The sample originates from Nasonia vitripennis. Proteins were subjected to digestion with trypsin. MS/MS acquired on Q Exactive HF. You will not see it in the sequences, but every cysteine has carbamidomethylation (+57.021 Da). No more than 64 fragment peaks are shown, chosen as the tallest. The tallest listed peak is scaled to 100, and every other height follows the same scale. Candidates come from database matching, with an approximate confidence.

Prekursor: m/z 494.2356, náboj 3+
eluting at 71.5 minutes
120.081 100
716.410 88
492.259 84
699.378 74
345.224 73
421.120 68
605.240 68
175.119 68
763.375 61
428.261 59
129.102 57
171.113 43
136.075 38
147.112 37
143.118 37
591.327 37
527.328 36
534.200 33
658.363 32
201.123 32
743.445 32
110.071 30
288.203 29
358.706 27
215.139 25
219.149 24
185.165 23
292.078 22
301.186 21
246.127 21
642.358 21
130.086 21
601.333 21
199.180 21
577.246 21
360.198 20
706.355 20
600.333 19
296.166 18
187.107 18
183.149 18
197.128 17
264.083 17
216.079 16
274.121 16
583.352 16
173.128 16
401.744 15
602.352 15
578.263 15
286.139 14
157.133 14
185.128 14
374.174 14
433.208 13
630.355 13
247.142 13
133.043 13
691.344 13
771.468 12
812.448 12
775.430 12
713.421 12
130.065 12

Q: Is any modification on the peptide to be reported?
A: Yes, record oxidation on M10.

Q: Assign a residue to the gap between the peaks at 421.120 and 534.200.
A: The interval measures 113.080 and matches leucine or isoleucine (L/I), residue mass 113.084.

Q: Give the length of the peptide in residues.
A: 13 amino acid residues.

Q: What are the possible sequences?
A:
  CMELALGDVM[Oxidation]GIR | very high, 99%

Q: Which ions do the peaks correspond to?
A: a(1) 133.043, y(1) 175.119, a(2) 264.083, LGD internal 286.139, y(2) 288.203, b(2) 292.078, y(5) 2+ 296.166, y(3) 345.224, MEL internal 374.174, b(3) 421.120, y(4)-CH4SO 428.261, y(4) 492.259, y(5)-CH4SO 527.328, b(4) 534.200, a(5) 577.246, y(5) 591.327, b(5) 605.240, y(6)-CH4SO 642.358, y(7)-CH4SO 699.378, y(6) 706.355, y(7) 763.375

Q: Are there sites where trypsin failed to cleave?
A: There are none.